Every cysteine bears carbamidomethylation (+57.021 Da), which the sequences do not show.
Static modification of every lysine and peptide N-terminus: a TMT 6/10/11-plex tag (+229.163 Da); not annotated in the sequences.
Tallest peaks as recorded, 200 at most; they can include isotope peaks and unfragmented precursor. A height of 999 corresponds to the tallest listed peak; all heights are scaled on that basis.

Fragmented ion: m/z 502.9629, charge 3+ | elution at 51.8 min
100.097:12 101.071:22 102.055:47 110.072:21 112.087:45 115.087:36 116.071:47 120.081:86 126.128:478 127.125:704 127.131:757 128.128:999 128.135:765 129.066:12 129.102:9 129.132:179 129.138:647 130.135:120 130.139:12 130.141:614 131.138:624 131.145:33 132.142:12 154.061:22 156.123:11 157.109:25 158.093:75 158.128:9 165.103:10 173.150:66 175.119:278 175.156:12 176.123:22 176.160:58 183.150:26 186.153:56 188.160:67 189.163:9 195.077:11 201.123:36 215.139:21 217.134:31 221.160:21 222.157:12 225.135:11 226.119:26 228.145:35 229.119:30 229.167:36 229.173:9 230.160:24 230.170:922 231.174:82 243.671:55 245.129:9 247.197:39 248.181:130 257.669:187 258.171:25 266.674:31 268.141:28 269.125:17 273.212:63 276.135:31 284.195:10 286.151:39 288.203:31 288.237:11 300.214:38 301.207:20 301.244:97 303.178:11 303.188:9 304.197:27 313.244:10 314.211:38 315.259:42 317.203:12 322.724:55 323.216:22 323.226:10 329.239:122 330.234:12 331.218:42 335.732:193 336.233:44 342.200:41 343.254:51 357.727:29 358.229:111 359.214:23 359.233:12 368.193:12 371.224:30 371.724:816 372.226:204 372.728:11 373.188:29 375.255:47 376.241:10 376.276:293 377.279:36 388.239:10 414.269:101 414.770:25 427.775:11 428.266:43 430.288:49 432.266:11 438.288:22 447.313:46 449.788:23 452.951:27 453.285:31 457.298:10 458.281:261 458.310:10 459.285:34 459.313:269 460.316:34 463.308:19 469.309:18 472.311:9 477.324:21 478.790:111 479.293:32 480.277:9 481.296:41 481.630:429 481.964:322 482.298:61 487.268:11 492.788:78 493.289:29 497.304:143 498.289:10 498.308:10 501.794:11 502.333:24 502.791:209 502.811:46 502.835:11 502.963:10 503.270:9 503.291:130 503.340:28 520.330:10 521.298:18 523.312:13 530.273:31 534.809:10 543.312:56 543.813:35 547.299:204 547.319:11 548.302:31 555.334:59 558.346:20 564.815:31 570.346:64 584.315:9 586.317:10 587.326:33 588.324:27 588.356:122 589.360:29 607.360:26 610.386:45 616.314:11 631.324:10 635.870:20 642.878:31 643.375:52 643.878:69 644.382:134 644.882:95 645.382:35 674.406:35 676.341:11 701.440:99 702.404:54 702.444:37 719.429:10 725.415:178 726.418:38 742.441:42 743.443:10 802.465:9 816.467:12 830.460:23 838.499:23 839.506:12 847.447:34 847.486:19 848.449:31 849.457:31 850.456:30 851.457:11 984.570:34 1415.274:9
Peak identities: y1 at 376.28, y2 at 523.31, b1 at 358.23, b2 2+ at 257.67, b3 2+ at 314.21, b4 at 742.44, b4 2+ at 371.72, b5 2+ at 428.27, b6 at 984.57, b6 2+ at 492.79, y2-CH4SO at 459.31, y3-CH4SO at 588.36, y4-CH4SO at 701.44, y5-CH4SO at 816.47, b2-NH3 at 497.30, b3-NH3 at 610.39, b4-NH3 at 725.42, b5-NH3 at 838.50, a1 at 330.23, precursor-CH4SO 3+ at 481.63, precursor 3+ at 502.96, int LDI at 342.20, int RLDI at 498.31, immonium Q at 101.07, immonium E at 102.06, immonium R-NH3 at 112.09, tag ion at 230.17, tag reporter at 126.13, tag reporter at 127.13, tag reporter at 127.13, tag reporter at 128.13, tag reporter at 128.14, tag reporter at 129.13, tag reporter at 129.14, tag reporter at 130.14, tag reporter at 130.14, tag reporter at 130.14, tag reporter at 131.14, tag reporter at 131.15, tag reporter M+1 at 132.14, tag ion M+1 at 231.17, b2 2+ M+1 at 258.17, b1 M+1 at 359.23, b4 2+ M+1 at 372.23, b4 2+ M+2 at 372.73, y1 M+1 at 377.28, y2-CH4SO M+1 at 460.32, precursor-CH4SO 3+ M+1 at 481.96, precursor-CH4SO 3+ M+2 at 482.30, b6 2+ M+1 at 493.29, y3-CH4SO M+1 at 589.36, y4-CH4SO M+1 at 702.44, b4-NH3 M+1 at 726.42, b4 M+1 at 743.44, b5-NH3 M+1 at 839.51
Proposed peptide: QRLDIEM[Oxidation]K - very strong, 99%
Elemental formula: C59[13C]8H117N15[15N]2O19S
Precursor mass error: +1.8 ppm
Explained intensity: 66%
Neutral mass: 1505.867 Da
Order not shown by the fragments: none

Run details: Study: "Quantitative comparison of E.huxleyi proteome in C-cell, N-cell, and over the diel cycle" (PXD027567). Sample origin: Emiliania huxleyi. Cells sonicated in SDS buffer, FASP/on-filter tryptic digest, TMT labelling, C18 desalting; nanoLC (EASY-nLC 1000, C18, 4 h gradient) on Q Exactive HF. The protease here was trypsin. The instrument was Q Exactive HF, and the fragmentation method was HCD.